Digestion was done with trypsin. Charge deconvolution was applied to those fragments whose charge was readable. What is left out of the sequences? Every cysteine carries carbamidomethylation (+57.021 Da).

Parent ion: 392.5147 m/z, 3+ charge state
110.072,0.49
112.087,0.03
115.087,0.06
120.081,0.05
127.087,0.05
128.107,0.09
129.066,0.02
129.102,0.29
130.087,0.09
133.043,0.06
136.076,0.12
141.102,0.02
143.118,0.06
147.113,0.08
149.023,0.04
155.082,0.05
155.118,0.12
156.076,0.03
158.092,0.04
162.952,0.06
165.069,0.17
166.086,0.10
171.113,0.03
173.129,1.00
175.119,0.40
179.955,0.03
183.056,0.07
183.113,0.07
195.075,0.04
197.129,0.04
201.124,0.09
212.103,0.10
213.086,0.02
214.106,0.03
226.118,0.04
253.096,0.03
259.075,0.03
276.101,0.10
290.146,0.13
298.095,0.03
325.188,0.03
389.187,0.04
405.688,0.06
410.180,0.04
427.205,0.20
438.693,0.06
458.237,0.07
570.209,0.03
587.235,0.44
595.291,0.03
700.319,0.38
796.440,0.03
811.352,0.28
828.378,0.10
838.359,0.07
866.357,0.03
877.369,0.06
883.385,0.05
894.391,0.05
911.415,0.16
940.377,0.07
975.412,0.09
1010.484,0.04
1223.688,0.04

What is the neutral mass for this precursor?
Mass (neutral) 1174.522 Da, computed as (m/z − 1.00728) × 3.

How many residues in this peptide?
The peptide is 9 residues long.

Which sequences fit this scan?
TVM[Oxidation]QLCHDR (0.99)

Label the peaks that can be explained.
110.07 → immonium H
112.09 → immonium R-NH3
133.04 → immonium C(cam)
158.09 → y1-NH3
173.13 → a2
175.12 → y1
183.11 → b2-H2O
201.12 → b2
214.11 → y3 2+
253.10 → internal HD
276.10 → internal M[Oxidation]Q
290.15 → y2
298.10 → internal CH
389.19 → internal M[Oxidation]QL
405.69 → y6-H2O 2+
410.18 → y3-NH3
427.21 → y3
570.21 → y4-NH3
587.24 → y4
700.32 → y5
811.35 → y6-NH3
828.38 → y6
911.42 → y7-CH4SO
975.41 → y7
1010.48 → y8-CH4SO

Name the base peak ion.
m/z 173.129 is identified as a2, representing the first 2 residues (TV), charge 1+, minus CO.

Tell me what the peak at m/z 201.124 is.
For m/z 201.124, the assignment is b2: the first 2 residues (TV), charge 1+.